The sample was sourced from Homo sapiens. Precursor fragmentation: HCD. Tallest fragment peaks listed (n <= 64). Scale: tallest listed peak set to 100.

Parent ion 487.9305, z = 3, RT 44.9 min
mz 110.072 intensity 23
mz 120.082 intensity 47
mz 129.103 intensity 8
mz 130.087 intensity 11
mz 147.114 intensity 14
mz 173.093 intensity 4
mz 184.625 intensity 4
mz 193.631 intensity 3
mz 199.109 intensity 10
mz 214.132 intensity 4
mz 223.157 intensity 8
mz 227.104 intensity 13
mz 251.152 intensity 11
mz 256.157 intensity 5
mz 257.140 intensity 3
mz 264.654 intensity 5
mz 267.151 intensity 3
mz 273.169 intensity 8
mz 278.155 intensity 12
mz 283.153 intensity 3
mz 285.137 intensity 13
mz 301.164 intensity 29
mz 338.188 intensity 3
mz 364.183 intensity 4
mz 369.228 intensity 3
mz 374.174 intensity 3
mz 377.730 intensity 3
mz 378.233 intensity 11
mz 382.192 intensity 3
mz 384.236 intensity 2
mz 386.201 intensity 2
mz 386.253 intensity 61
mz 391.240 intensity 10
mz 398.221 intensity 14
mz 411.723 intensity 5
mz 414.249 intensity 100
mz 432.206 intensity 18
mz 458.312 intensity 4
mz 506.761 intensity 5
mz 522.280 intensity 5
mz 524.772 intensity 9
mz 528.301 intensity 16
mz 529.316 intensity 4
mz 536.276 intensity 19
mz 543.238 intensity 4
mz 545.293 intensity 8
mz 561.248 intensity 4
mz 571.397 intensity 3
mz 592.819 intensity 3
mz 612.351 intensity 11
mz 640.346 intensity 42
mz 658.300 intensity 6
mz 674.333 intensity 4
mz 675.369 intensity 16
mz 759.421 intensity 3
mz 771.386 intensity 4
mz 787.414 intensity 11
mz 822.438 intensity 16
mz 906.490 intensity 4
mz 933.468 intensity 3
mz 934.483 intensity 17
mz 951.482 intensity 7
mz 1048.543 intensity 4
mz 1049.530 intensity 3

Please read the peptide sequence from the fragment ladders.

Given a precursor m/z of 487.9305 and a charge of 3+, the neutral mass equals 1460.770 Da.

y series, C-terminal residue first, counted from water plus a proton (19.018):
y1 147.114: +128.096 = K
y2 278.155: +131.041 = M
y3 391.240: +113.085 = L/I
y4 528.301: +137.061 = H
y5 675.369: +147.068 = F
y6 822.438: +147.069 = F
y7 951.482: +129.044 = E
y8 1048.543: +97.061 = P
What remains between the final y ion and the whole peptide (MH+)? 413.23 = an unassigned stretch

Beginning at a proton (1.007), read the b ions from the N-terminus:
b2 214.132: +213.125 = a mass that would fit G + R, or N + V
b3 301.164: +87.032 = S
b4 414.249: +113.085 = L/I
b6 640.346: +226.097 = a mass that would fit E + P
b7 787.414: +147.068 = F
b8 934.483: +147.069 = F

Result: [213.125]SLPEFFHLMK, incomplete where a mass is shown. Read L as L or I.

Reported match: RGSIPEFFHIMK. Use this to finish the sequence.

RG weighs 213.123, for the gap of 213.125.
The peptide's calculated mass is 1460.760 Da.

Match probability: 0.99
Annotation:
y1	147.114
y2	278.155
y3	391.240
y4	528.301
y4++	264.654
y5	675.369
y5++	338.188
y6	822.438
y6++	411.723
y7	951.482
y8	1048.543
y8++	524.772
b2	214.132
b3	301.164
b4	414.249
b5++	256.157
b6	640.346
b7	787.414
b8	934.483
b9++	536.276
b10++	592.819
y1-H2O	129.103
y1-NH3	130.087
y7-H2O	933.468
b3-H2O	283.153
a3	273.169
a4	386.253
a6	612.351
a7	759.421
a8	906.490
int PE-CO	199.109
int HI-CO	223.157
int PE	227.104
int HI	251.152
int FH-CO	257.140
int FH	285.137
int PEF	374.174
int HIM	382.192
int FHI	398.221
int FFH	432.206
int FFHI	545.293
int EFFH	561.248
int PEFFH	658.300
int PEFFHI	771.386
immonium H	110.072
immonium F	120.082